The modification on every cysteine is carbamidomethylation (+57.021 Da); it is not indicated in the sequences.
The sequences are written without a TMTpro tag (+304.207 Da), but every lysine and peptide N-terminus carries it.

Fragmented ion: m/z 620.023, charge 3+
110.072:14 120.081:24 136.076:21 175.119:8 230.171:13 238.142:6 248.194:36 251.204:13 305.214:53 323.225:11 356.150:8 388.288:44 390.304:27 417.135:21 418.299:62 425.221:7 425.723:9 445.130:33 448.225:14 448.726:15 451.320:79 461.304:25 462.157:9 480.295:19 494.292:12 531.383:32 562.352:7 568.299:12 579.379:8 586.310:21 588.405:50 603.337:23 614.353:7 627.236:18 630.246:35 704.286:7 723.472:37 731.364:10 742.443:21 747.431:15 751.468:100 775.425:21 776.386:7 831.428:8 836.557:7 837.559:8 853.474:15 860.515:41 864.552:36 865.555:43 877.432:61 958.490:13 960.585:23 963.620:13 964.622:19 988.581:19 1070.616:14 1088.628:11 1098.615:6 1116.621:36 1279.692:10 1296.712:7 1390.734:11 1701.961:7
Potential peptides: {"IIGYLVEYQK with an aluminium ion in place of three protons (+23.958 Da); the site is not settled": 0.90}
Protein: Titin (TTN, A0A9F5I8Y1)
Position in protein: 16439-16448
Taxon: Python bivittatus
Explained peaks:
| m/z | ion |
|---|---|
| 451.320 | y1 |
| 579.379 | y2 |
| 742.443 | y3 |
| 448.225 | y4++ |
| 418.299 | b1 |
| 531.383 | b2 |
| 588.405 | b3 |
| 751.468 | b4 |
| 864.552 | b5 |
| 963.620 | b6 |
| 1116.621 | b7 |
| 1279.692 | b8 |
| 562.352 | y2-NH3 |
| 877.432 | y4-H2O |
| 1098.615 | b7-H2O |
| 390.304 | a1 |
| 723.472 | a4 |
| 836.557 | a5 |
| 1088.628 | a7 |
| 614.353 | prec-NH3+++ |
| 445.130 | int(E[Cation:Al]YQ) |
| 136.076 | Y immonium |
| 305.214 | whole tag |
| 448.726 | y4++ isotope |

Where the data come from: Taxonomy: Python bivittatus. The sample: material: heart ventricle tissue; mixed: pooled feeding timepoints (TMT multiplex). Proteolytic enzyme: trypsin. The spectra were recorded on Q Exactive HF-X. Fragment peaks have been charge-reduced to 1+ wherever their charge could be determined.